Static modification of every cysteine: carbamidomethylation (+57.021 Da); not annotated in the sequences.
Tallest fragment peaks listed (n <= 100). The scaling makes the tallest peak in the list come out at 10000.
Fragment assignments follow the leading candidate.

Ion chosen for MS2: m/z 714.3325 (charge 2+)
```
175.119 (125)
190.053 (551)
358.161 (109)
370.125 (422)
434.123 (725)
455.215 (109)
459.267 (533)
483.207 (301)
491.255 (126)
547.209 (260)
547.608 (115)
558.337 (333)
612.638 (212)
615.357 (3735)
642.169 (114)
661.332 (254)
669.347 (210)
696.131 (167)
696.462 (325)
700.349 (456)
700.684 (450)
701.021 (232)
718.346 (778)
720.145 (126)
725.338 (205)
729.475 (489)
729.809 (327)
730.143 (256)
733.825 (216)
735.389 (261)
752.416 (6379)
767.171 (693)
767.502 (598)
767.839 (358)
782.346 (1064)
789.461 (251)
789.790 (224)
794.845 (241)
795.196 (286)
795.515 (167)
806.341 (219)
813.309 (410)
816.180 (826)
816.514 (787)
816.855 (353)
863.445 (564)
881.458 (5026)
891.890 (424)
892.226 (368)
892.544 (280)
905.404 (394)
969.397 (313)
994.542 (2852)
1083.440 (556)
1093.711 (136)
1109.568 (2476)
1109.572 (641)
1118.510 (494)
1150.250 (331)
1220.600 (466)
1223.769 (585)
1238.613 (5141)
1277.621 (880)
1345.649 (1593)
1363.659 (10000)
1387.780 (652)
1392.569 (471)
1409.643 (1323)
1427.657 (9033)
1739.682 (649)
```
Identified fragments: 175.119 (y1), 459.267 (y4), 558.337 (y5), 615.357 (y6), 752.416 (y7), 881.458 (y8), 994.542 (y9), 1109.568 (y10), 1238.613 (y11), 190.053 (b1), 434.123 (b3), 547.209 (b4), 813.309 (b6), 969.397 (b8), 1083.440 (b9), 735.389 (y7-NH3), 863.445 (y8-H2O), 1220.600 (y11-H2O), 370.125 (b3-CH4SO), 483.207 (b4-CH4SO), 905.404 (b8-CH4SO), 1118.510 (b10-CH4SO), 1427.657 (precursor), 358.161 (int(EDL))
Sequence: [Acetyl]-M[Oxidation]EDLEHGVNVAR
Confidence: confident, 99%
Mods: acetylation on the N-terminus and oxidation on M1
Bonds covered: 10 of 11
Order not fixed by the main ion series: V10-A11

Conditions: Sample from Physcomitrium patens. The digestion used trypsin. The experiment used LTQ Orbitrap Velos as its mass spectrometer.